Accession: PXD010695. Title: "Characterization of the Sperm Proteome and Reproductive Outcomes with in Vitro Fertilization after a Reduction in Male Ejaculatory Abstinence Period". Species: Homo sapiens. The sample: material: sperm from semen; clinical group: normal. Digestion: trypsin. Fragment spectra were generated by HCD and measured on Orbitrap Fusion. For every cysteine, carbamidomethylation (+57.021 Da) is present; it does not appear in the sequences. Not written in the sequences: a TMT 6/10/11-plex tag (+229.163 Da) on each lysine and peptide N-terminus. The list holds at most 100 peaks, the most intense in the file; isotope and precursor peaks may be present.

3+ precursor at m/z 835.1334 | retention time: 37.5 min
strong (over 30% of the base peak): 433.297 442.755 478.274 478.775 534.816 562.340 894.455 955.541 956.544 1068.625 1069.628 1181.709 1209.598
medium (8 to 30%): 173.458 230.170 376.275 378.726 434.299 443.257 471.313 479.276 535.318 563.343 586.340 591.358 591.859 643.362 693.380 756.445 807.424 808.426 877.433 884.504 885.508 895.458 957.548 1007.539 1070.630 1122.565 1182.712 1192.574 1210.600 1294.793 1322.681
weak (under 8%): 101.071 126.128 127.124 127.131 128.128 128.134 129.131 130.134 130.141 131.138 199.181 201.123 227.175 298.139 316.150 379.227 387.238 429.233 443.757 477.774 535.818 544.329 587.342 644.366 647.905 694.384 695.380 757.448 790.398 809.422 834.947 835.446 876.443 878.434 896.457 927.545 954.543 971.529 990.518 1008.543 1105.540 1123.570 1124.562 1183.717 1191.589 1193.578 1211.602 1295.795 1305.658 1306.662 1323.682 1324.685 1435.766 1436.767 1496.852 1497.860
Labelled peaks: 376.275: y1 +K, 433.297: y2 +G, 562.340: y3 +E, 693.380: y4 +M, 807.424: y5 +N, 894.455: y6 +S, 1007.539: y7 +L, 1122.565: y8 +D, 1209.598: y9 +S, 1322.681: y10 +I, 1435.766: y11 +L, 471.313: b2 +LQ, 586.340: b3 +N[+0.9840], 643.362: b4 +G, 756.445: b5 +L, 884.504: b6 +Q, 955.541: b7 +A, 1068.625: b8 +L, 1181.709: b9 +L, 1294.793: b10 +I, 1496.852: b12 +SD, 544.329: y3-H2O, 790.398: y5-NH3, 876.443: y6-H2O, 877.433: y6-NH3, 990.518: y7-NH3, 1105.540: y8-NH3, 1191.589: y9-H2O, 1192.574: y9-NH3, 1305.658: y10-NH3, 927.545: a7, 199.181: int(LL-CO), 201.123: int(IS), 227.175: int(LL), 298.139: int(ISD-H2O), 316.150: int(ISD), 429.233: int(LISD), 101.071: imm Q, 230.170: cleaved tag, 126.128: reporter ion, 127.124: reporter ion, 127.131: reporter ion, 128.128: reporter ion, 128.134: reporter ion, 129.131: reporter ion, 130.134: reporter ion, 130.141: reporter ion, 131.138: reporter ion, 434.299: y2 13C, 563.343: y3 13C, 587.342: b3 13C, 644.366: b4 13C, 694.384: y4 13C, 757.448: b5 13C, 808.426: y5 13C, 809.422: y5 13C2, 878.434: y6-NH3 13C, 885.508: b6 13C, 895.458: y6 13C, 896.457: y6 13C2, 956.544: b7 13C, 957.548: b7 13C2, 1008.543: y7 13C, 1069.628: b8 13C, 1070.630: b8 13C2, 1123.570: y8 13C, 1182.712: b9 13C, 1183.717: b9 13C2, 1193.578: y9-NH3 13C, 1210.600: y9 13C, 1211.602: y9 13C2, 1295.795: b10 13C, 1306.662: y10-NH3 13C, 1323.682: y10 13C, 1324.685: y10 13C2, 1436.767: y11 13C, 1497.860: b12 13C
Candidate sequences:
- LQN[+0.9840]GLQALLISDLSNMEGK [0.99]
Molecular formula: C103[13C]8H189N25[15N]2O35S
Precursor error: +0.6 ppm
Backbone bonds with an ion: 17 of 18
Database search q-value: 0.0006
Organism: Homo sapiens
Observed mass: 2502.378 Da
Stretches of unproven order: L1-Q2